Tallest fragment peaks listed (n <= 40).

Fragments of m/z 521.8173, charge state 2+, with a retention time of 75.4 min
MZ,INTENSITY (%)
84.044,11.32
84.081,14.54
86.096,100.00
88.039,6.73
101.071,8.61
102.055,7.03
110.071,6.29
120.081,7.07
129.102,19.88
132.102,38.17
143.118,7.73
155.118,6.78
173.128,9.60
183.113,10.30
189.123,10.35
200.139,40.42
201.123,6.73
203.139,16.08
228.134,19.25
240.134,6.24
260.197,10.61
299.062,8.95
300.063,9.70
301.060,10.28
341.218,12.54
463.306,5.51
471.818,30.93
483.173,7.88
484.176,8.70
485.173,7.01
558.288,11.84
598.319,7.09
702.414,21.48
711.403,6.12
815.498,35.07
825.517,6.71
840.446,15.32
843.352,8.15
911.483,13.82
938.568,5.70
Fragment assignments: {"y1": 132.102, "y2": 260.197, "y6": 702.414, "y7": 815.498, "b2": 228.134, "b3": 341.218, "a2": 200.139, "LS-CO internal": 173.128, "LS-H2O internal": 183.113, "LS internal": 201.123, "immonium Q-NH3": 84.044, "immonium K-NH3": 84.081, "immonium L/I": 86.096, "immonium Q": 101.071}
Putative IDs:
#1 NLLSNIQKL (98%)
Modified residues: none
Molecular formula: C46H83N13O14
Calculated monoisotopic mass: 1041.6182 Da
Share of listed intensity explained: 57%
Backbone bonds with an ion: 4 of 8
Protein match: Vacuolar protein sorting-associated protein 51 homolog (VPS51, Q9UID3)
Location: 673-681
Neutral mass: 1041.620 Da
Residues the ladder does not order: N1-L2, S4-Q7

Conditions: organism=Homo sapiens. The study characterises the HLA class I immunopeptidome of an Ewing sarcoma cell line expressing HLA-A*02:01 to find presented epitopes of the tumour-associated antigen LOXHD1. Cells were analysed before and after interferon gamma exposure, and the eluted peptides were fractionated into pools before LC-MS. Recorded for this sample: run type: fraction series; strain: SK-N-MC expressing HLA-A*02:01; material: cells; health: Ewing sarcoma; treatment: interferon gamma; dose: 100 IU/mL; time: 24 h; extract: HLA class I peptides (bb7.2 immunoprecipitation); fraction: 1. Digestion: none; peptides measured without protease treatment. The measurements used Orbitrap Fusion as the mass spectrometer and HCD for fragmentation.